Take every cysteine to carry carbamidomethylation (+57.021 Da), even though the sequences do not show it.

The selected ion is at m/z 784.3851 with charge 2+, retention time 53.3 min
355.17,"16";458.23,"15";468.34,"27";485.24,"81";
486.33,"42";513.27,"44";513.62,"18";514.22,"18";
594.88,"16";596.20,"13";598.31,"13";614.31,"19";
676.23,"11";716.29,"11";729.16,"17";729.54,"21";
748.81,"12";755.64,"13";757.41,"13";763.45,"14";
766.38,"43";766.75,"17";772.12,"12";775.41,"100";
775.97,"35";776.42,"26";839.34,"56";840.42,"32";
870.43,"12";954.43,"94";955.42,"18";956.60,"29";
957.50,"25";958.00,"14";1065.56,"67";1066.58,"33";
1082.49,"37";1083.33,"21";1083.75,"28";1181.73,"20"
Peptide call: ITATVQDGPSIGSANH
Confidence in the match: 90%
Runners-up: none
Modified residues: none
Molecular formula: C65H106N20O25
Theoretical neutral mass: 1566.7638 Da
Bonds covered: 6 of 15
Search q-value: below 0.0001
Protein match: Dynein axonemal intermediate chain 4 (AB1Y20_023715, A0AB34JE85)
Neutral mass: 1566.756 Da
Residues the ladder does not order: I1-T4, G8-S10, G12-H16
Assigned peaks: {"precursor-18^2": 775.41, "y(10)": 954.43, "y(5)": 485.24, "b(11)-18 or y(11)-17": 1065.56, "y(9)": 839.34, "y(11)": 1082.49, "y(9) M+1": 840.42, "b(11)": 1083.75, "b(5)-18": 468.34, "b(7)": 729.54, "y(11) M+1": 1083.33, "y(12)": 1181.73, "b(6)": 614.31, "y(10) M+1": 955.42, "a(5)": 458.23, "y(6)": 598.31, "b(6)-18": 596.20}

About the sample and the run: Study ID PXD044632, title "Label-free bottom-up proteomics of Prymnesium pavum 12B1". Sample source (organism): Prymnesium parvum. Recorded for this sample: strain: 12B1; material: lyophilized cell pellet; extract: tryptic peptides (urea/SDS lysate). Enzyme: trypsin. MS/MS on Orbitrap Fusion, fragmentation by CID. Fragment masses are of low resolution, good to about 0.5 m/z.